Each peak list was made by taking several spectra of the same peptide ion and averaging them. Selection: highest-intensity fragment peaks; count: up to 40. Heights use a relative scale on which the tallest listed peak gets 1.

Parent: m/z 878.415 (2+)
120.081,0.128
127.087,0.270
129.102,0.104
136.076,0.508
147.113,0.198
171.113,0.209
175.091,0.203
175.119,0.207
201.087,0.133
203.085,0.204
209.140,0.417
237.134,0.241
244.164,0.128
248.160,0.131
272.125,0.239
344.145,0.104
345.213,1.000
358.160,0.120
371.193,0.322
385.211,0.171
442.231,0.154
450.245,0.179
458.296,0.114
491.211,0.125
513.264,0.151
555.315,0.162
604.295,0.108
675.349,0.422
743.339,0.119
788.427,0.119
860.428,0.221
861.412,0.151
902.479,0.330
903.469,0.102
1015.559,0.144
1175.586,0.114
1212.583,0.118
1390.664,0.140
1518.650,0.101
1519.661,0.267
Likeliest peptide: AMYGGTC[+57.0215]INIGC[+57.0215]IPTK, 99%
PTMs: carbamidomethylation on C7 and carbamidomethylation on C12
Molecular formula: C74H122N20O23S3
Calculated monoisotopic mass: 1754.8154 Da
Explained intensity: 48%
Source protein: Probable pyridine nucleotide-disulfide oxidoreductase RclA (rclA, P77212)
Order not fixed by the main ion series: A1-M2, G4-T6, G11-C12
Assigned peaks: y1-H2O = 129.10, imm(Y) = 136.08, y1 = 147.11, internal IG = 171.11, a2 = 175.09, b2 = 203.09, y2 = 248.16, y3 = 345.21, y4 = 458.30, y6 = 675.35, y7 = 788.43, y8 = 902.48, y8 isotope = 903.47, y9 = 1015.56, y10 = 1175.59, y13 = 1390.66

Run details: The sample originates from Escherichia coli. Ions fragmented via HCD.